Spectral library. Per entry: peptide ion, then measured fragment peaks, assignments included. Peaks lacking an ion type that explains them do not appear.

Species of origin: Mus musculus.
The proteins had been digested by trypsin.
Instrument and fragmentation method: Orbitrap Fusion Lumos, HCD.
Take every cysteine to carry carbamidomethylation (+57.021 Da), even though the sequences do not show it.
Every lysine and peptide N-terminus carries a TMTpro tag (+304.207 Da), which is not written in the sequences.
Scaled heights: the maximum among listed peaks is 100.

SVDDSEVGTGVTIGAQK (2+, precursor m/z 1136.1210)
[
305.215=27 cleaved tag
364.252=7 a1
392.247=36 b1
451.321=54 y1
463.320=7 a2
491.313=17 b2
561.366=8 y2-H2O
562.352=10 y2-NH3
579.381=28 y2
606.343=42 b3
650.417=23 y3
707.438=100 y4
721.370=63 b4
808.400=20 b5
820.522=31 y5
909.450=15 a6
919.430=7 b6-H2O
921.572=52 y6
937.445=91 b6
1008.515=10 a7
1020.633=7 y7
1036.511=43 b7
1077.656=15 y8
1093.539=15 b8
1127.108=8 precursor-H2O^2+
1176.569=11 b9-H2O
1178.704=10 y9
1194.575=13 b9
1233.598=7 b10-H2O
1235.724=29 y10
1251.615=19 b10
1350.677=18 b11
1433.703=9 b12-H2O
1451.720=9 b12
]
Est. probability: 99%